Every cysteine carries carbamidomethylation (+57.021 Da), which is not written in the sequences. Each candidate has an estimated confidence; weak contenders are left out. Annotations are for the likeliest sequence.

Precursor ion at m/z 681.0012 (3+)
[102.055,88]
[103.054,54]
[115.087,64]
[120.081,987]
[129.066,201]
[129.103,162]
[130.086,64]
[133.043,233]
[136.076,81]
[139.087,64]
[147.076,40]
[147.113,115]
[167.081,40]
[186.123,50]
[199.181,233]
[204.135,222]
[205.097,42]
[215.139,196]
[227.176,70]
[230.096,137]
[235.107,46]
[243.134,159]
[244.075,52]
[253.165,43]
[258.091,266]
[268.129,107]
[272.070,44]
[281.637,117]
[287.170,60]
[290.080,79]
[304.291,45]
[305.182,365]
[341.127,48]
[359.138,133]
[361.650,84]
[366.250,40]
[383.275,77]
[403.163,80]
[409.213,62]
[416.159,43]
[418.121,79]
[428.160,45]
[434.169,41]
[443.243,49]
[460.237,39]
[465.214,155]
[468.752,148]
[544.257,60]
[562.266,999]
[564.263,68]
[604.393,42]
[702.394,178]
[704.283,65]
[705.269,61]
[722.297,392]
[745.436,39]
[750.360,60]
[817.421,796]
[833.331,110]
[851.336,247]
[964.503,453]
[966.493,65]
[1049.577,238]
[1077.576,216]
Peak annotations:
y1 +K 147.113
y2 +G 204.135
y3 +T 305.182
y4 +C 465.214
y5 +P 562.266
y5 2+ 281.637
y6 +C 722.297
y6 2+ 361.650
y7 +E 851.336
b2 +II 227.176
b3 +R 383.275
b6 +FGD 702.394
b7 +D 817.421
b7 2+ 409.213
b9 +FL 1077.576
y1-H2O 129.103
y1-NH3 130.086
y2-H2O 186.123
y3-H2O 287.170
y5-H2O 544.257
y6-H2O 704.283
y6-NH3 705.269
y7-H2O 833.331
b3-NH3 366.250
a2 199.181
a9 1049.577
int. FG 205.097
int. LE-CO 215.139
int. CP-CO 230.096
int. LE 243.134
int. CP 258.091
int. EC-H2O 272.070
int. EC 290.080
int. PCT-H2O 341.127
int. PCT 359.138
int. LEC 403.163
int. PCTG 416.159
int. CPC 418.121
E immonium 102.055
F immonium 120.081
C(cam) immonium 133.043
Suggested sequence: IIRFGDDFLLECPCTGK
Reliability: 99%
Other candidates: none found
Modifications: only the fixed ones
Elemental formula: C90H141N23O27S2
Monoisotopic mass: 2039.9809 Da
Precursor mass error: +0.4 ppm
Intensity explained: 81%
Backbone bonds with an ion: 12 of 16
Neutral mass: 2039.982 Da
Order taken from the database: F4-D6, F8-L9

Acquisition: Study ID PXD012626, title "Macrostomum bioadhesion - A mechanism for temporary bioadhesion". Sample species: Macrostomum lignano. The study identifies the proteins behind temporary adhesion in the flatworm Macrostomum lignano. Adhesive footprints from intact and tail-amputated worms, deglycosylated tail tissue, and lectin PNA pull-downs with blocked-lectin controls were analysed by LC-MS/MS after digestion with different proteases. Recorded for this sample: strain: DV1. Protease: trypsin. Instrument: Q Exactive (fragmentation by HCD).